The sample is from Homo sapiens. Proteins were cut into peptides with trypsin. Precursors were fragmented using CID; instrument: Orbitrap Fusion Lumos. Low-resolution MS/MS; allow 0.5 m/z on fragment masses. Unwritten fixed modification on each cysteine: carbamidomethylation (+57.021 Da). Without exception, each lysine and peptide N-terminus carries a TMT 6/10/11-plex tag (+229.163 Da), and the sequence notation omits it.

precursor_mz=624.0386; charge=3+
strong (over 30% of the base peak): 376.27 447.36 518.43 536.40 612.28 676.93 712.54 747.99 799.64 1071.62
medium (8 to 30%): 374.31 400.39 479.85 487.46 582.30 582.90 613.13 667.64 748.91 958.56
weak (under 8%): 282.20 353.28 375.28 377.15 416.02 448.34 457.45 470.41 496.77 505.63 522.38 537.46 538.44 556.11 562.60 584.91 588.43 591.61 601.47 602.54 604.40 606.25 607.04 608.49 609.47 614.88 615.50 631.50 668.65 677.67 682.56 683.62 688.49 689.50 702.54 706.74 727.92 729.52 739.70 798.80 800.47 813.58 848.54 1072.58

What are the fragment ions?
- y1, 376.27
- y1 iso1, 377.15
- y6^2+, 400.39
- y2, 447.36
- y2 iso1, 448.34
- b7^2+, 479.85
- y3, 518.43
- b8^2+, 536.40
- b3, 588.43
- y4, 631.50
- b11^2+, 676.93
- b12^2+, 712.54
- b13^2+, 747.99
- y6, 799.64
- y6 iso1, 800.47
- b7, 958.56
- b8, 1071.62
- b8 iso1, 1072.58

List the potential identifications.
QMVGGQQLPALAAK
Confidence in the match: 99%